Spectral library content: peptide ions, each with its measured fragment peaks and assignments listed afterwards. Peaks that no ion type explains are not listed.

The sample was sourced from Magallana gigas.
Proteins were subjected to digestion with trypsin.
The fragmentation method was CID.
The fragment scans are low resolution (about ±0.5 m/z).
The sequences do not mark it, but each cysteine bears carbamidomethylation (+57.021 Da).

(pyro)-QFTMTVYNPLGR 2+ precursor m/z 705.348
<pre>
1) 442.4:35 y_4
2) 473.3:9 b_4-H2O
3) 491.3:6 b_4
4) 556.4:47 y_5
5) 557.5:6 y_5 iso1
6) 592.4:14 b_5
7) 673.3:76 b_6-H2O
8) 674.2:16 b_6-H2O iso1
9) 691.4:39 b_6
10) 692.5:8 b_6 iso1
11) 696.4:42 parent-H2O²⁺
12) 719.5:100 y_6
13) 818.5:26 y_7
14) 854.4:41 b_7
15) 919.5:20 y_8
16) 920.6:8 y_8 iso1
17) 968.5:18 b_8
18) 1048.5:7 b_9-NH3
19) 1178.5:8 b_10
</pre>
Assignment confidence: secure

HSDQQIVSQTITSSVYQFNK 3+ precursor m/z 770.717
<pre>
1) 408.3:24 y_3
2) 519.3:11 y_4-NH3
3) 536.3:22 y_4
4) 562.9:45 b_10²⁺
5) 610.4:100 b_11-H2O²⁺
6) 619.5:24 b_11²⁺
7) 644.6:11 y_11²⁺
8) 669.7:74 b_12²⁺
9) 699.4:90 y_5
10) 700.5:22 y_5 iso1
11) 709.4:25 b_6
12) 713.5:13 b_13²⁺
13) 797.6:93 b_15-H2O²⁺
14) 806.5:24 b_15²⁺
15) 808.3:38 b_7
16) 809.4:11 b_7 iso1
17) 885.6:37 y_7
18) 886.4:23 y_7 iso1
19) 888.2:48 b_16²⁺
20) 895.5:13 b_8
21) 972.5:32 y_8
22) 1025.7:75 b_18²⁺
23) 1073.6:66 y_9
24) 1074.5:26 y_9 iso1
25) 1082.8:53 b_19²⁺
26) 1169.6:11 y_10-NH3
</pre>
Assignment confidence: secure

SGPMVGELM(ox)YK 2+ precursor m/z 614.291
<pre>
1) 242.2:6 b_3
2) 310.3:2 y_2
3) 355.2:5 b_4-H2O
4) 373.2:7 b_4
5) 444.3:8 a_5
6) 454.3:9 b_5-H2O
7) 455.3:2 b_5-H2O iso1
8) 457.2:7 y_3
9) 472.3:44 b_5
10) 473.3:6 b_5 iso1
11) 511.4:4 b_6-H2O
12) 529.4:39 b_6
13) 542.4:61 y_9²⁺
14) 570.4:10 y_4
15) 571.4:3 y_4 iso1
16) 605.5:25 parent-H2O²⁺
17) 640.4:3 b_7-H2O
18) 658.3:3 b_7
19) 699.4:6 y_5
20) 700.5:3 y_5 iso1
21) 753.4:3 b_8-H2O
22) 756.4:100 y_6
23) 757.4:29 y_6 iso1
24) 771.4:3 b_8
25) 855.4:15 y_7
26) 856.5:6 y_7 iso1
27) 918.4:5 b_9
28) 1081.5:6 b_10
29) 1082.4:3 b_10 iso1
</pre>
Assignment confidence: secure

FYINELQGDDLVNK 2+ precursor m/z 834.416
<pre>
1) 261.3:8 y_2
2) 283.2:9 a_2
3) 311.2:14 b_2
4) 360.3:7 y_3
5) 473.4:8 y_4
6) 538.3:8 b_4
7) 588.3:14 y_5
8) 589.3:5 y_5 iso1
9) 639.2:6 a_5
10) 650.3:12 b_5-NH3
11) 651.3:6 b_5-NH3 iso1
12) 667.3:18 b_5
13) 668.3:6 b_5 iso1
14) 679.6:34 y_12²⁺
15) 703.4:10 y_6
16) 760.4:100 y_7
17) 761.4:38 y_7 iso1
18) 763.4:13 b_6-NH3
19) 780.4:20 b_6
20) 781.4:11 b_6 iso1
21) 825.3:17 parent-H2O²⁺
22) 871.4:24 y_8-NH3
23) 872.5:9 y_8-NH3 iso1
24) 888.5:40 y_8
25) 889.5:17 y_8 iso1
26) 891.4:14 b_7-NH3
27) 892.4:7 b_7-NH3 iso1
28) 908.4:28 b_7
29) 909.4:13 b_7 iso1
30) 1001.5:48 y_9
31) 1002.5:25 y_9 iso1
32) 1080.5:7 b_9
33) 1130.5:17 y_10
34) 1131.5:10 y_10 iso1
35) 1195.5:6 b_10
36) 1196.5:5 b_10 iso1
37) 1244.6:38 y_11
38) 1245.6:24 y_11 iso1
39) 1291.6:5 b_11-NH3
40) 1308.5:7 b_11
41) 1309.6:5 b_11 iso1
42) 1357.7:14 y_12
43) 1358.7:7 y_12 iso1
44) 1390.6:5 b_12-NH3
45) 1391.6:5 b_12-NH3 iso1
46) 1407.6:20 b_12
47) 1408.7:13 b_12 iso1
</pre>
Assignment confidence: secure

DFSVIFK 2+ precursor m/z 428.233
<pre>
1) 235.2:40 a_2
2) 263.2:28 b_2
3) 294.3:7 y_2
4) 332.2:4 b_3-H2O
5) 350.2:3 b_3
6) 370.9:3 y_6²⁺
7) 407.4:6 y_3
8) 408.3:1 y_3 iso1
9) 419.4:70 parent-H2O²⁺
10) 506.4:6 y_4
11) 507.4:1 y_4 iso1
12) 544.3:3 b_5-H2O
13) 562.3:3 b_5
14) 593.4:100 y_5
15) 594.4:19 y_5 iso1
16) 709.4:2 b_6
</pre>
Assignment confidence: secure

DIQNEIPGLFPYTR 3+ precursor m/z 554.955
<pre>
1) 201.1:3 a_2
2) 229.2:3 b_2
3) 268.8:23 y_4²⁺
4) 342.4:22 y_5²⁺
5) 439.3:9 y_3
6) 476.0:100 y_8²⁺
7) 491.0:23 b_9²⁺
8) 532.2:15 y_9²⁺
9) 536.3:91 y_4
10) 564.4:9 b_10²⁺
11) 600.3:18 b_5
12) 601.3:5 b_5 iso1
13) 683.4:30 y_5
14) 684.5:9 y_5 iso1
15) 696.4:6 b_6-NH3
16) 697.5:3 b_6-NH3 iso1
17) 713.4:37 b_6
18) 714.4:11 b_6 iso1
19) 717.8:8 y_12²⁺
20) 853.5:3 y_7
21) 867.5:10 b_8
22) 868.4:5 b_8 iso1
23) 950.5:8 y_8
24) 951.5:4 y_8 iso1
25) 980.6:19 b_9
26) 981.5:9 b_9 iso1
27) 1127.6:6 b_10
28) 1128.6:4 b_10 iso1
</pre>
Assignment confidence: secure